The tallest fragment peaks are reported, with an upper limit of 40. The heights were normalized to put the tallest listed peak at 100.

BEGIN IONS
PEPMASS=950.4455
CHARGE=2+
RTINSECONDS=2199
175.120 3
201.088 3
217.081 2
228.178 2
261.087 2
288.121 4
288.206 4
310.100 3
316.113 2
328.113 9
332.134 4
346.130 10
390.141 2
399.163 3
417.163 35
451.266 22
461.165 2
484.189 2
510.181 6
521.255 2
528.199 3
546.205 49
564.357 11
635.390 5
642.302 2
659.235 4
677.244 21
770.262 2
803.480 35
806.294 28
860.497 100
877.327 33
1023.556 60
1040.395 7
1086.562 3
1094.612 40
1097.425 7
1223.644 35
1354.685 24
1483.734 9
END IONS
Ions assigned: 175.120 -> y1, 201.088 -> int AE, 217.081 -> int TD, 288.121 -> int TDA, 288.206 -> y2, 316.113 -> int DAE, 328.113 -> b3-H2O, 346.130 -> b3, 417.163 -> b4, 451.266 -> y3, 528.199 -> b5-H2O, 546.205 -> b5, 564.357 -> y4, 635.390 -> y5, 659.235 -> b6-H2O, 677.244 -> b6, 803.480 -> y7, 806.294 -> b7, 860.497 -> y8, 877.327 -> b8, 1023.556 -> y9, 1040.395 -> b9, 1094.612 -> y10, 1097.425 -> b10, 1223.644 -> y11, 1354.685 -> y12, 1483.734 -> y13
ID: (+42.01)-STDAEMEAYGPAAIYLR
ID confidence: 99%
Chemical formula: C83H126N20O29S | Monoisotopic mass: 1898.8720 Da | Precursor mass error: +2.3 ppm | Matched intensity: 94% | Bonds covered: 13 of 16 | Neutral mass: 1898.876 Da | Residues whose order the peaks leave open: S1-D3, P11-A12

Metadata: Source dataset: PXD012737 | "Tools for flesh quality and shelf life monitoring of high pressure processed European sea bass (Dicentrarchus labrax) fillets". The sample comes from Dicentrarchus labrax. Sample details: run type: pooled QC. The proteins were cleaved with trypsin. The instrument in this experiment was TripleTOF 5600.